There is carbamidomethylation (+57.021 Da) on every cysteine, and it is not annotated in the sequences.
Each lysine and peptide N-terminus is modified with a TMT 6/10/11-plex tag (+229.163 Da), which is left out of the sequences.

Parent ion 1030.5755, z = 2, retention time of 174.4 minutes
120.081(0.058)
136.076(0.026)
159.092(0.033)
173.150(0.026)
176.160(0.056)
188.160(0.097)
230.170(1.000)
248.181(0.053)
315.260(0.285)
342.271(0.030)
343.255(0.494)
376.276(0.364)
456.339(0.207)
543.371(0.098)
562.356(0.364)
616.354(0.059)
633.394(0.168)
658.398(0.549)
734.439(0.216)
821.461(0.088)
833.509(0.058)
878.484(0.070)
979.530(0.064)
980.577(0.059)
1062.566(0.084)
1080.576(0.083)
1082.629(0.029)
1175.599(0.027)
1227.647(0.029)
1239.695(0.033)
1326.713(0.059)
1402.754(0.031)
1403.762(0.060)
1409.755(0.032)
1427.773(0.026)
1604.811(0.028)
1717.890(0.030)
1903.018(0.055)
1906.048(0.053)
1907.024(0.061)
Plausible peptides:
  ILSDYGTTFVTAWK	0.99
Modified residues: only the fixed ones | Chemical formula: C92[13C]8H152N18[15N]2O26 | Theoretical neutral mass: 2059.1396 Da | Mass error: -1.5 ppm | Bond coverage: 13 of 13 | From protein: Late secretory pathway protein AVL9 homolog (AVL9, Q8NBF6) | Position in protein: 528-541 | Organism: Homo sapiens | Precursor neutral mass: 2059.136 Da
Fragment ions: 120.081 imm(F), 136.076 imm(Y), 159.092 imm(W), 230.170 intact tag, 315.260 a1, 343.255 b1, 376.276 y1, 456.339 b2, 543.371 b3, 562.356 y2, 633.394 y3, 658.398 b4, 734.439 y4, 821.461 b5, 833.509 y5, 878.484 b6, 979.530 b7, 980.577 y6, 1062.566 b8-H2O, 1080.576 b8, 1227.647 b9, 1239.695 y9, 1326.713 b10, 1402.754 y10, 1409.755 b11-H2O, 1427.773 b11, 1604.811 y12, 1717.890 y13

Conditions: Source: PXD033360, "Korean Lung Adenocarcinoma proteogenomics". Sample species: Homo sapiens. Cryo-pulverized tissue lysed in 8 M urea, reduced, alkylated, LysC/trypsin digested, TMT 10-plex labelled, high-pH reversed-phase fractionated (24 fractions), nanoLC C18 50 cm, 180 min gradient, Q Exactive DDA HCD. Sample conditions: material: lung tissue; clinical group: never-smoker lung adenocarcinoma without EGFR or ALK alteration; extract: tryptic peptides, high-pH reversed-phase fraction, global proteome; fraction: 24. The digesting enzyme was trypsin. MS instrument: Q Exactive | fragmentation: HCD.